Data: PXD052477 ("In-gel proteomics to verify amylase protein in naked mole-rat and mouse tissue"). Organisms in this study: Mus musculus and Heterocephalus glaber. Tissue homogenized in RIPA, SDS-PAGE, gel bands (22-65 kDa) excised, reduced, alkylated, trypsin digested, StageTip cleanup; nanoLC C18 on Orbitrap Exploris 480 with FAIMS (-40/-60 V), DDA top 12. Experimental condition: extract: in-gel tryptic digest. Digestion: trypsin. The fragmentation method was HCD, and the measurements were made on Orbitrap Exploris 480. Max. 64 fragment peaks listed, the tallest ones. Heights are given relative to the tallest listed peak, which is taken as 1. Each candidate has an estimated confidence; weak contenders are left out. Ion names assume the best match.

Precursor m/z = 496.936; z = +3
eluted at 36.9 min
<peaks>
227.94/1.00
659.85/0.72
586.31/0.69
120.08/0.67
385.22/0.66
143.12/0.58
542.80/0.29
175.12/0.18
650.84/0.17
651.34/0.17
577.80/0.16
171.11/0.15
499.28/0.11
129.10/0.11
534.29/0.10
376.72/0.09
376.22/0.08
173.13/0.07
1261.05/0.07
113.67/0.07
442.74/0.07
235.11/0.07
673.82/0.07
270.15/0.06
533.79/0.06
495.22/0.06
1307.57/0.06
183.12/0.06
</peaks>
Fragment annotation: 175.12: y1 +R, 385.22: y6^2, 442.74: y7^2 +D, 499.28: y8^2 +L, 542.80: y9^2 +S, 586.31: y10^2 +S, 659.85: y11^2 +F, 171.11: b2 +GL, 376.22: y6-18^2, 533.79: y9-18^2, 534.29: y9-17^2, 577.80: y10-17^2, 650.84: y11-18^2, 651.34: y11-17^2, 143.12: a2, 235.11: internal-FS, 120.08: imm(F)
ID: GLFSSLDHTSIRR
Estimated probability: 0.99
Also possible: none
PTMs: none; Intensity explained: 74%; Backbone bonds with an ion: 7 of 12; Measured neutral mass: 1487.786 Da